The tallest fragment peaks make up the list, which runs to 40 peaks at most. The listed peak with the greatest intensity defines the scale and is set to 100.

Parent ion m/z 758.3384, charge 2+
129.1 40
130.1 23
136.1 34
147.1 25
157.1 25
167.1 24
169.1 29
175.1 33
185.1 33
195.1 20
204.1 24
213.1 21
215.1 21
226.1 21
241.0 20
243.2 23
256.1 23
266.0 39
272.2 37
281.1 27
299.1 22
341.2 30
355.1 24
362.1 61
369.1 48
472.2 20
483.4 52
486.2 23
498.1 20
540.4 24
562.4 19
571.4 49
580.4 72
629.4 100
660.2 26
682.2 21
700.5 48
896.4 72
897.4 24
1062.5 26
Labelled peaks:
- 175.1: y1 +R
- 272.2: y2 +P
- 369.1: y3 +P
- 571.4: y5 +TT
- 700.5: y6 +E
- 896.4: y8 +PV
- 629.4: y11^2+ +PPS[Phospho]
- 157.1: y1-H2O
- 483.4: y9-H3PO4^2+
- 1062.5: y10-H3PO4
- 580.4: y11-H3PO4^2+
- 241.0: b2-H2O
- 897.4: y8 iso1
Shortlist:
#1 EEPPS[Phospho]PVETTPPR, 99%
Modified residues: phosphorylation on S5; Monoisotopic mass: 1514.6654 Da; Precursor mass error: -2.1 ppm; Explained intensity: 46%; Bond coverage: 7 of 12; Protein's organism: Mus musculus; Observed mass: 1514.662 Da

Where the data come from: Source organism: Mus musculus. Spectra were acquired on Orbitrap Fusion Lumos. Fragment tolerance: 0.5 m/z.